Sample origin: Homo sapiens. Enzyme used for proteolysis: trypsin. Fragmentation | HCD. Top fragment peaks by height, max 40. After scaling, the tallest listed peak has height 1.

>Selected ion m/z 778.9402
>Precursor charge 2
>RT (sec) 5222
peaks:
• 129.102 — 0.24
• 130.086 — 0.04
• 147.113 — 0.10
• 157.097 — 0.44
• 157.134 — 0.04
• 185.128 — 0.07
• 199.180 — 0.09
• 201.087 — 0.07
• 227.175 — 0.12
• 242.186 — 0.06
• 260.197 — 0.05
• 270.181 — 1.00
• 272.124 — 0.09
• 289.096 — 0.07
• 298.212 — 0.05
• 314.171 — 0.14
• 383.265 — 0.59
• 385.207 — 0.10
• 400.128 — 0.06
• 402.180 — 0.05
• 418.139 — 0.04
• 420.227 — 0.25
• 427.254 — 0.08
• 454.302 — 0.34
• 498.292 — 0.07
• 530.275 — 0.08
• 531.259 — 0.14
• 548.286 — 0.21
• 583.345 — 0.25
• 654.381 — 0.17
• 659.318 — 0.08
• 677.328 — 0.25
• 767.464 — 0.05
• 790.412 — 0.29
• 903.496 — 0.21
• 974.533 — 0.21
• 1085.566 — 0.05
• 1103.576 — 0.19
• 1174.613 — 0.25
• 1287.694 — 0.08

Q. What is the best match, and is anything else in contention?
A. (carb)-LLLAEALLEQC(cam)LK (0.99)

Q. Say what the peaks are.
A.
mz,ion
129.102,a1
130.086,y1-NH3
147.113,y1
157.097,b1
157.134,internal LA-CO
185.128,internal LA
199.180,internal LL-CO
201.087,internal AE
227.175,internal LL
242.186,a2
260.197,y2
270.181,b2
272.124,internal AEA
289.096,internal QC(cam)
298.212,internal LLA
314.171,internal LAE
383.265,b3
385.207,internal LAEA
400.128,internal EQC(cam)-H2O
402.180,internal QC(cam)L
418.139,internal EQC(cam)
420.227,y3
427.254,internal LLAE
454.302,b4
530.275,y4-H2O
531.259,y4-NH3
548.286,y4
583.345,b5
654.381,b6
659.318,y5-H2O
677.328,y5
767.464,b7
790.412,y6
903.496,y7
974.533,y8
1085.566,y9-H2O
1103.576,y9
1174.613,y10
1287.694,y11

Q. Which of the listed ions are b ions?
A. b1, b2, b3, b4, b5, b6 and b7.

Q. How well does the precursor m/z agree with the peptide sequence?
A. Calculation gives m/z 778.9395, hence an error of +1.0 ppm.